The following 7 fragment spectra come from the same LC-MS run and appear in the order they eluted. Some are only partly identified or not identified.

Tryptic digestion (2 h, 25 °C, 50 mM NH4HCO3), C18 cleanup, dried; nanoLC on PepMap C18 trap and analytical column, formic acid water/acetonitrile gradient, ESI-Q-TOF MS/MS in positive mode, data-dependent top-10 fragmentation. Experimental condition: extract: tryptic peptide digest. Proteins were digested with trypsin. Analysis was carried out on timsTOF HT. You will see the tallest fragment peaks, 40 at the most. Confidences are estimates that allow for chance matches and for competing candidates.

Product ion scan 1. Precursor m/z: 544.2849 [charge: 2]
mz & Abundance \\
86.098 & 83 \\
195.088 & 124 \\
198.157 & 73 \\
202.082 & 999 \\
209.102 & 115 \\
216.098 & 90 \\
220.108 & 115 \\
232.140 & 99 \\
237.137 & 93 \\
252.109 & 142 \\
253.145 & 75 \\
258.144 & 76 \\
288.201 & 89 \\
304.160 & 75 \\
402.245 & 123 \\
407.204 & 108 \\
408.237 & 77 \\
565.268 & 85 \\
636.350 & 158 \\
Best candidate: SNLHAYNLR
Estimated confidence: near certain, 98%
Next best: nothing close
Elemental formula: C47H74N16O14
Calculated monoisotopic mass: 1086.5570 Da
Cleavages seen: 4 of 8
Cleavage: one end was not made by the enzyme
Annotated peaks: 86.098 (immonium L/I), 202.082 (b2+), 209.102 (HA internal), 288.201 (y2+), 402.245 (y3+), 636.350 (y5+)

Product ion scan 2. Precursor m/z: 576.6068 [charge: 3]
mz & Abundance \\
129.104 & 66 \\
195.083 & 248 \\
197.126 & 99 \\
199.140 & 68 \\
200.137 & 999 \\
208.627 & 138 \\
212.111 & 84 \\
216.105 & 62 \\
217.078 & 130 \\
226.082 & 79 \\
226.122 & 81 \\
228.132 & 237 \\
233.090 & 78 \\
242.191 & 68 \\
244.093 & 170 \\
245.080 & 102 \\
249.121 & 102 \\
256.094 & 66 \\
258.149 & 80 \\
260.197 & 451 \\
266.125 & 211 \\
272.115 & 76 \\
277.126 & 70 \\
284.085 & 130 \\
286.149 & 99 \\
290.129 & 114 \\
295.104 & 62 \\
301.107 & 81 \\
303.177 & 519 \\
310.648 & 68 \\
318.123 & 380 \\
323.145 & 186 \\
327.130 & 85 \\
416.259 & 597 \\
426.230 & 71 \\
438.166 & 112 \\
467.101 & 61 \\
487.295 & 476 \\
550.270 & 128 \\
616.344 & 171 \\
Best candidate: (cam)-VAGHQDEFGNEALQR
Estimated confidence: long shot, 35%
Next best: nothing close
Annotated peaks: 129.104 (a1+), 200.137 (a2+), 228.132 (b2+), 244.093 (QD internal), 266.125 (HQ internal), 286.149 (y2-NH3+), 303.177 (y2+), 323.145 (GHQ internal), 416.259 (y3+), 487.295 (y4+), 550.270 (b5+), 616.344 (y5+)

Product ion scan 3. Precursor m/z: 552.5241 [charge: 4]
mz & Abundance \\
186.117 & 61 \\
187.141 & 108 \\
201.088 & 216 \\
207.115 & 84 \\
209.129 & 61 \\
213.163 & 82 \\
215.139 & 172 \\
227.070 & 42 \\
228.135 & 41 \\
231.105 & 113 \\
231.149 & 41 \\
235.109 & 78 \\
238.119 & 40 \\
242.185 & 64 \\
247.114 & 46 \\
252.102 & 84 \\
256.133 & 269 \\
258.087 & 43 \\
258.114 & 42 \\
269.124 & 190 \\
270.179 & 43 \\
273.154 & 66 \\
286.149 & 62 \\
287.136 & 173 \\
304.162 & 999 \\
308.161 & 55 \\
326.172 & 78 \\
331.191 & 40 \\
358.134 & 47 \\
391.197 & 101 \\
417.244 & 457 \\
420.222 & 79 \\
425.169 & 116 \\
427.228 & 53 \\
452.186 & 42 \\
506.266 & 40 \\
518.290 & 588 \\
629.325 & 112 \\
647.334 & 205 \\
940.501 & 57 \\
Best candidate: (cam)-GVFSKIGGHAEEYGAETLER
Estimated confidence: long shot, 35%
Next best: nothing close
Annotated peaks: 201.088 (AE internal), 209.129 (y3++), 215.139 (TL internal), 228.135 (IGG internal), 235.109 (FS internal), 242.185 (KI internal), 286.149 (y2-H2O+), 287.136 (y2-NH3+), 304.162 (y2+), 417.244 (y3+), 506.266 (b10++), 518.290 (y4+), 629.325 (y5-H2O+), 647.334 (y5+), 940.501 (b9+)

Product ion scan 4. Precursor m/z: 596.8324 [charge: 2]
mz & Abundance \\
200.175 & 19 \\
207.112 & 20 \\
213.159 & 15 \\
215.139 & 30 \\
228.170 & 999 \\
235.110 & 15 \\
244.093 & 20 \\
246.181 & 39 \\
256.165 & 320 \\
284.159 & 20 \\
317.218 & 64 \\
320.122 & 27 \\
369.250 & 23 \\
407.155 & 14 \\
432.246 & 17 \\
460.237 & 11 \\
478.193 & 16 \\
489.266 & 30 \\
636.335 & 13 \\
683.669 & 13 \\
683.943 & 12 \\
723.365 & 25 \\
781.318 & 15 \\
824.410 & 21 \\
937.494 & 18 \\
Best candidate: (fo)-KVLTSFGDAVK
Estimated confidence: toss-up, 45%
Next best: K(fo)VLTSFGDAVK (toss-up, 40%)
The doubt is over which residue is modified.
Annotated peaks (top candidate): 207.112 (SF-CO internal), 213.159 (VL internal), 215.139 (LT internal), 228.170 (a2+), 235.110 (SF internal), 244.093 (GDA internal), 246.181 (y2+), 256.165 (b2+), 317.218 (y3+), 320.122 (FGD internal), 369.250 (b3+), 407.155 (SFGD internal), 432.246 (y4+), 489.266 (y5+), 636.335 (y6+), 723.365 (y7+), 824.410 (y8+), 937.494 (y9+)

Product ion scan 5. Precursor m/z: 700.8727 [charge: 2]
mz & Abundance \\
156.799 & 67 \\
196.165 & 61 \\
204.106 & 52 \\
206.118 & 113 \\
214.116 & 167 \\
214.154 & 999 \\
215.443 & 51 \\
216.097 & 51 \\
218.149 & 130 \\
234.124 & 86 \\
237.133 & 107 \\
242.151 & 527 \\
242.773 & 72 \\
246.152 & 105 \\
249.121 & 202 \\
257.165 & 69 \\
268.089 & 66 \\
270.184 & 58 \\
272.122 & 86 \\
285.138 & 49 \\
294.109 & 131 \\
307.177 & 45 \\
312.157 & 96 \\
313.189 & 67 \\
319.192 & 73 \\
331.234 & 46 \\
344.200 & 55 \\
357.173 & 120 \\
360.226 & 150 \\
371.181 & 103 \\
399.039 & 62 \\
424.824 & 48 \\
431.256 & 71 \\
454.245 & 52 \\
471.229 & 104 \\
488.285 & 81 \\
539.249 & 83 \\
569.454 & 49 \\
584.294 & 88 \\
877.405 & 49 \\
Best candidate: (cam)-LADNLDTLGAAAAK
Estimated confidence: likely, 75%
Next best: nothing close
Annotated peaks: 214.154 (a2+), 218.149 (y2+), 242.151 (b2+), 313.189 (LGAA internal), 357.173 (b3+), 360.226 (y4+), 431.256 (y5+), 471.229 (b4+), 488.285 (y6+), 584.294 (b5+)

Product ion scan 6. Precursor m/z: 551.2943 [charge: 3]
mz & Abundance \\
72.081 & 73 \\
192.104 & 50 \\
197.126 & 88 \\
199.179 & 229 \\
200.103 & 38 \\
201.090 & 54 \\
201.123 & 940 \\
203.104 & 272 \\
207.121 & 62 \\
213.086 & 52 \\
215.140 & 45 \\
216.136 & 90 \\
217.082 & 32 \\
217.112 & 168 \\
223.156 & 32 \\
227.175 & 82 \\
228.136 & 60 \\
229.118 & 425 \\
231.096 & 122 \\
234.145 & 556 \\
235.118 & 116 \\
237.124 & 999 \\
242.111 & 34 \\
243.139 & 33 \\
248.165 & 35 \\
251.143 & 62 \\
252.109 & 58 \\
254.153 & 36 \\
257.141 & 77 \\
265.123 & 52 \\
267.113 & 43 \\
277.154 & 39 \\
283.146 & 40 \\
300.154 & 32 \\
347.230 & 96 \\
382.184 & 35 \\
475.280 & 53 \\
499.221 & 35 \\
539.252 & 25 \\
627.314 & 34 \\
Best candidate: VEAVNHIDDIAGALSK
Estimated confidence: long shot, 35%
Next best: nothing close
Annotated peaks: 72.081 (immonium V), 200.103 (AGA internal), 201.123 (a2+), 216.136 (y2-H2O+), 229.118 (b2+), 234.145 (y2+), 252.109 (NH internal), 300.154 (b3+), 347.230 (y3+)

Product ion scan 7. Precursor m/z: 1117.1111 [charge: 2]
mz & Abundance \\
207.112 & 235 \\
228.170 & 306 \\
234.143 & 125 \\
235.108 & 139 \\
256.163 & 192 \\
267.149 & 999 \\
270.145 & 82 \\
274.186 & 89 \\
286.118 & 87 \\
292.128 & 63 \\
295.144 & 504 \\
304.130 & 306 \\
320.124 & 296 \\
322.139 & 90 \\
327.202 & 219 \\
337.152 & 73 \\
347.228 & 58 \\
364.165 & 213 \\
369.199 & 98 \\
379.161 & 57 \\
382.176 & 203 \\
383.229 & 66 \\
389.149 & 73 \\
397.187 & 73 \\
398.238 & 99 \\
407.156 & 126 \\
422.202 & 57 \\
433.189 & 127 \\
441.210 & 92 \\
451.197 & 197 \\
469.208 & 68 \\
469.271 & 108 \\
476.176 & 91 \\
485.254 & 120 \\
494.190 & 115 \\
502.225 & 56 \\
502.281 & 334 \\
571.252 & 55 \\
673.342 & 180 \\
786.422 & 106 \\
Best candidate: no reliable match